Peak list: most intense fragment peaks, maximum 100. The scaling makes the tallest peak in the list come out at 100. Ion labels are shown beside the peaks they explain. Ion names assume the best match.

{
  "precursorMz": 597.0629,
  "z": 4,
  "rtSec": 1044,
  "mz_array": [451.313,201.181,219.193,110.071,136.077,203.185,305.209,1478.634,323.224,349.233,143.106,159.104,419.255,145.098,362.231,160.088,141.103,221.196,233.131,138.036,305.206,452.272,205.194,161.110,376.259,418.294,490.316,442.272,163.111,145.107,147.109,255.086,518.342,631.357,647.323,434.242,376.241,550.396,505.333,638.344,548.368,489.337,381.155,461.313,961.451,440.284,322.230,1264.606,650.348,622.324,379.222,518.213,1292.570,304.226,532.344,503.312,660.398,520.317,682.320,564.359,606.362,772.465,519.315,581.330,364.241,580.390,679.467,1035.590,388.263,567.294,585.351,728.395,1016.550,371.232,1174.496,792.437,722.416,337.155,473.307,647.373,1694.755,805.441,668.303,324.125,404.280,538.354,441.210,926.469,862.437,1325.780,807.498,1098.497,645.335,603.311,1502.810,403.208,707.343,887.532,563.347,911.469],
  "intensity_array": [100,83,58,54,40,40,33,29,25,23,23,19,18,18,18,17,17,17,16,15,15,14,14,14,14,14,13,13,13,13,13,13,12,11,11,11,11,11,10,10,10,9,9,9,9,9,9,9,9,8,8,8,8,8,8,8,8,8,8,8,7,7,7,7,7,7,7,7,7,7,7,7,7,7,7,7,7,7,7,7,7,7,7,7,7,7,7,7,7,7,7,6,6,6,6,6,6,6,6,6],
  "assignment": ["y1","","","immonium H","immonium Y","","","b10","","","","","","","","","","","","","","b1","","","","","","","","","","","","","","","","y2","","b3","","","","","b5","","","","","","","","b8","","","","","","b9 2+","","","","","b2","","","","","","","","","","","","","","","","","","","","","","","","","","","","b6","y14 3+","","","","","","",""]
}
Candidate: (itraq8)-FEGC(cam)YHGHADPFLVK(itraq8)
Estimated probability: 99%
Modified residues: an iTRAQ 8-plex tag on the N-terminus, carbamidomethylation on C4 and an iTRAQ 8-plex tag on K15; Formula: C96[13C]14H161N27[15N]2O28S; Theoretical neutral mass: 2384.2197 Da; Precursor mass error: +1.2 ppm; Cleavages seen: 10 of 14; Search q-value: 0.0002; Measured neutral mass: 2384.222 Da

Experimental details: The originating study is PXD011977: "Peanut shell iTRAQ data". The analysed material came from Arachis hypogaea. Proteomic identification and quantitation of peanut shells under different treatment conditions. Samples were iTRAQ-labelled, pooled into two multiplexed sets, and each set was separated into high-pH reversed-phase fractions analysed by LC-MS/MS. Sample conditions: run type: fraction series; material: shell; extract: high-pH reversed-phase peptide fraction; itraq channels: mixed treatment conditions. Digested with trypsin. Data acquired on TripleTOF 5600.